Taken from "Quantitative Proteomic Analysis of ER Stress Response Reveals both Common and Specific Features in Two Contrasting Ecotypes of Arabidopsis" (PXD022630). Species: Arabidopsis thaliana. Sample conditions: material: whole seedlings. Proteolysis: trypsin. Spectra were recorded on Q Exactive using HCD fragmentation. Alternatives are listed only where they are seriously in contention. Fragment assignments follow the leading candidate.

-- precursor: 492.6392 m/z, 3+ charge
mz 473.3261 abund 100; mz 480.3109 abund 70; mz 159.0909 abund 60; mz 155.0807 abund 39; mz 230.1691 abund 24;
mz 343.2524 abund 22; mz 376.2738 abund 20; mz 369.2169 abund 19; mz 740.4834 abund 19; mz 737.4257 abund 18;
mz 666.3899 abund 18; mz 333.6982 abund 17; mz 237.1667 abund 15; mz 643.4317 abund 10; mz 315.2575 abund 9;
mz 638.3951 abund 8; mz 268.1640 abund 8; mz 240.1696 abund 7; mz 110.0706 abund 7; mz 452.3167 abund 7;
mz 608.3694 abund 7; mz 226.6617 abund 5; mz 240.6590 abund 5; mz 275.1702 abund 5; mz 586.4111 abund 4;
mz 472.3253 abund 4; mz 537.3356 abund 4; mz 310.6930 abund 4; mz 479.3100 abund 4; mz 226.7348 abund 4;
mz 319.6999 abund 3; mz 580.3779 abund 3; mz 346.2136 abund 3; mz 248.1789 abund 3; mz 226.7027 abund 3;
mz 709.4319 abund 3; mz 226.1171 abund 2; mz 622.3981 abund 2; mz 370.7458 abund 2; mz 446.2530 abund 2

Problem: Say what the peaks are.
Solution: 376.27: y1, 473.33: y2, 237.17: y2++, 586.41: y3, 230.17: intact tag

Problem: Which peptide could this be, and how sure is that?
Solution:
1. (tmt)-NRFSGVIPK(tmt) 0.99
Likely co-fragmented peptide: (tmt)-IHWAPGLPK(tmt) (3+, m/z 492.97): 480.31: b2, 643.43: y4, 666.39: b3, 737.43: b4, 740.48: y5